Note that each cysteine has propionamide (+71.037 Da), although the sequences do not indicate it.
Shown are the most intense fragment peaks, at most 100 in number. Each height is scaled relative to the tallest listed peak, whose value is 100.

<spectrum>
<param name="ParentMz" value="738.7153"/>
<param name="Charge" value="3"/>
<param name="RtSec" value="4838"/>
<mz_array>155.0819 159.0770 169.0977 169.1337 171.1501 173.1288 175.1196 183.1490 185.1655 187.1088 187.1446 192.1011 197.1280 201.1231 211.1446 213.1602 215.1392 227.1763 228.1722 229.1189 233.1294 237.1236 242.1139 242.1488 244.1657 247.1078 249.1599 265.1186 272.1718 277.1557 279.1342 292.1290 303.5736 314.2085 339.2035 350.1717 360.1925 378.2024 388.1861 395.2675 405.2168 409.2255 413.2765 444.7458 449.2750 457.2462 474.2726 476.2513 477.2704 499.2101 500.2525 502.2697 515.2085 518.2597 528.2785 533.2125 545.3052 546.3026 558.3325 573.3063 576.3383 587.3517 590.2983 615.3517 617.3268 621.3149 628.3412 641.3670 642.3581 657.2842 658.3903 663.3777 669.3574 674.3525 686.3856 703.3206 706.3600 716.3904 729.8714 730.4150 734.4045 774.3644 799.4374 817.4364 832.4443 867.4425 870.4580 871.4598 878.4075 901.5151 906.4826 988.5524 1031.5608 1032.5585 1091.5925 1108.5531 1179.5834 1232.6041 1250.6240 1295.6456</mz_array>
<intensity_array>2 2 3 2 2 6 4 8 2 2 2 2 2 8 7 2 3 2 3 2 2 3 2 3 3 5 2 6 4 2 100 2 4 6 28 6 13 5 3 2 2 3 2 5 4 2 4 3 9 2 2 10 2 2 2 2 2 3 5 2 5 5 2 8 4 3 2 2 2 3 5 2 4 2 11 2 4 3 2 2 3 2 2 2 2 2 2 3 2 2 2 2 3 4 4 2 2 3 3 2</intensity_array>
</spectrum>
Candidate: YTIVVSATASDAAPLQYLAPY (prob. 0.99)
Chemical formula: C103H156N22O32 | Theoretical neutral mass: 2213.1256 Da | Error: -0.7 ppm | Matched intensity: 54% | Bond coverage: 11 of 20 | Protein: ATP synthase F(1) complex subunit alpha, mitochondrial (ATP5F1A, P19483) | Taxon: Bos taurus | Precursor neutral mass: 2213.124 Da | Residues whose order the peaks leave open: Y1-T2, T8-D11, P14-L18, P20-Y21
Interpreted peaks: [(279.1342, "y2"), (339.2035, "internal-PLQ"), (360.1925, "b3-H2O"), (686.3856, "internal-PLQYLA"), (502.2697, "internal-PLQY"), (477.2704, "b4"), (615.3517, "internal-PLQYL"), (265.1186, "b2"), (314.2085, "internal-TIV"), (350.1717, "y3"), (576.3383, "b5"), (378.2024, "b3"), (247.1078, "b2-H2O"), (558.3325, "b5-H2O"), (449.2750, "a4"), (237.1236, "a2"), (476.2513, "internal-QYLA"), (1250.6240, "b13"), (716.3904, "b7-H2O"), (734.4045, "b7"), (1232.6041, "b13-H2O"), (1108.5531, "b11"), (663.3777, "b6"), (413.2765, "internal-TIVV"), (1179.5834, "b12")]

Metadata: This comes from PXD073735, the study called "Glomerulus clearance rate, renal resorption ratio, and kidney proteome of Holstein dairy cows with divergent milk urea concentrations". Sampled organism(s): Bos taurus. Protease: trypsin. Run on Q Exactive HF.